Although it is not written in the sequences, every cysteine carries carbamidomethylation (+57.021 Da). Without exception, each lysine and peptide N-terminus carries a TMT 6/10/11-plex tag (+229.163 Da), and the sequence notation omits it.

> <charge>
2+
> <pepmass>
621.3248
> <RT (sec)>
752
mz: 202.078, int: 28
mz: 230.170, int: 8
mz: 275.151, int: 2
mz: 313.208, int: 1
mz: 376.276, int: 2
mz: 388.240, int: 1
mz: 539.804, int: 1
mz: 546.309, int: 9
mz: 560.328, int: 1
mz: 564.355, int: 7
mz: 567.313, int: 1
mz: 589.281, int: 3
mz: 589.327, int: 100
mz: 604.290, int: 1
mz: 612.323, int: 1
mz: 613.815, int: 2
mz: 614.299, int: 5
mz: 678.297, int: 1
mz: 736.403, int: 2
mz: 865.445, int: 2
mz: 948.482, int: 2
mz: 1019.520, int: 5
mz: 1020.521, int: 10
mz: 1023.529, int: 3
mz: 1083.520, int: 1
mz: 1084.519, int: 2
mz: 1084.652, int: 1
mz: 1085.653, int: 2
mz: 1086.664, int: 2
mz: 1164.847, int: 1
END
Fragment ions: 376.276 (y1) | 564.355 (y3) | 736.403 (y5) | 865.445 (y6) | 678.297 (b4) | 614.299 (b4-CH4SO) | 589.327 (precursor-CH4SO(2+)) | 612.323 (precursor-H2O(2+)) | 230.170 (cleaved tag)
Ranking: {"M[+15.9949]EGDSTK": "90%"}
Chemical formula: C45[13C]8H90N10[15N]2O19S | Order not fixed by the main ion series: G3-D4, S5-T6

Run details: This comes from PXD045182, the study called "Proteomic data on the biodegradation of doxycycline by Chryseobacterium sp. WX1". Species of origin: Chryseobacterium sp. P567. Digest: trypsin. Data were collected with HCD fragmentation on Orbitrap Exploris 480.